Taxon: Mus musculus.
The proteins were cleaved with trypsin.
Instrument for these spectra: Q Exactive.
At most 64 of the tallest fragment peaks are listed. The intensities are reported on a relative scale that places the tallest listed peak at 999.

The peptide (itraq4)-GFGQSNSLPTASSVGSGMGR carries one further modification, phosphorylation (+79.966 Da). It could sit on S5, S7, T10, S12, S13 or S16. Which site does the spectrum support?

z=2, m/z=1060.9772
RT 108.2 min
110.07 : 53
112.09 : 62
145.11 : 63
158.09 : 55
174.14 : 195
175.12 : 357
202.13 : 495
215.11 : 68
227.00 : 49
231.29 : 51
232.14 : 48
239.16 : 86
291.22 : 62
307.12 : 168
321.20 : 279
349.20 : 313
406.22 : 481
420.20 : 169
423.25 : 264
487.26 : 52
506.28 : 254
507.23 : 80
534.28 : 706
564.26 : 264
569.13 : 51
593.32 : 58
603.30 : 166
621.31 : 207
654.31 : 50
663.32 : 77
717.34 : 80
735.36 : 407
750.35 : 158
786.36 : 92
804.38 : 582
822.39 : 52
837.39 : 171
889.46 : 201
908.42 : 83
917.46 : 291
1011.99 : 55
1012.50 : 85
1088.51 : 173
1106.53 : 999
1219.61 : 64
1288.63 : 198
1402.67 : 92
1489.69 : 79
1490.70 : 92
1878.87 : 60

The modification is on S7: (itraq4)-GFGQSNS(ph)LPTASSVGSGMGR. b5 at 621.31 and b6 at 735.36 can be matched with the modification on S7, but not with it on S5. y12 at 1106.53 and y13 at 1219.61 can be matched with the modification on S7, but not with it on T10. It is S7, and not S12, that fits y9 at 837.39, y10 at 908.42 and y12 at 1106.53.

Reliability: almost certain, 98%
Fragment annotation:
y1	175.12
y2	232.14
y4	420.20
y5	507.23
y6	564.26
y7	663.32
y8	750.35
y9	837.39
y10	908.42
y12	1106.53
y13	1219.61
b1	202.13
b2	349.20
b3	406.22
b4	534.28
b5	621.31
b6	735.36
y1-NH3	158.09
y2-NH3	215.11
y12-H2O	1088.51
y14-H3PO4	1288.63
y15-H3PO4	1402.67
y16-H3PO4	1489.69
b5-H2O	603.30
b6-H2O	717.34
b7-H3PO4	804.38
b8-H3PO4	917.46
a1	174.14
a2	321.20
a4	506.28
a5	593.32
prec-H3PO4²⁺	1011.99
immonium R-NH3	112.09
intact tag	145.11
prec-H3PO4²⁺ iso1	1012.50
y16-H3PO4 iso1	1490.70